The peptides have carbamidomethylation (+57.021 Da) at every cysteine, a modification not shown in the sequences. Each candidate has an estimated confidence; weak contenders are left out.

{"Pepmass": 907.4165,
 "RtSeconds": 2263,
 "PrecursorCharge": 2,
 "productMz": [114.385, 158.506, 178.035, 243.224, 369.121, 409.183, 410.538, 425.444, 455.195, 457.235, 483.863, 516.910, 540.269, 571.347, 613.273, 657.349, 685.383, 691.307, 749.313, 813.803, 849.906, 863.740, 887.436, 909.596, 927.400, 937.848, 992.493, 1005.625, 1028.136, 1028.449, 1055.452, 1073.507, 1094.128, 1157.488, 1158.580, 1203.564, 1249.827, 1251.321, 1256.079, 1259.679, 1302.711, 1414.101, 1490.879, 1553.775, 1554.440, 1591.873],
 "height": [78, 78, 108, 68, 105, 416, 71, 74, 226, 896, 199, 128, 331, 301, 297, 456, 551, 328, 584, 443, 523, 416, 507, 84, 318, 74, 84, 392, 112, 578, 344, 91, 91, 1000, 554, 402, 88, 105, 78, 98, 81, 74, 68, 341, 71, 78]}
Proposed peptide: EEVVTVETWQEGS(ph)LK - probable
Mods: phosphorylation on S13 | Molecular formula: C76H121N18O31P | Monoisotopic mass: 1812.8183 Da | Share of listed intensity explained: 43% | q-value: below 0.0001 | Source protein: Glutathione S-transferase P (GSTP1, P09211) | Neutral mass: 1812.818 Da
What each peak is: y3-H2O = 409.183, y7-H2O²⁺ = 455.195, b4 = 457.235, b5-H2O = 540.269, b6 = 657.349, b8 = 887.436, y7 = 927.400, y8 = 1028.449, b9 = 1073.507, y9 = 1157.488, y10-H3PO4 = 1158.580

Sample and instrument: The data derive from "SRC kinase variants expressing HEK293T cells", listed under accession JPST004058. The sample material stems from Homo sapiens. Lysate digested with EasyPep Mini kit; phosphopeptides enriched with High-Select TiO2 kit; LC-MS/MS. Peptides were generated by digestion with trypsin.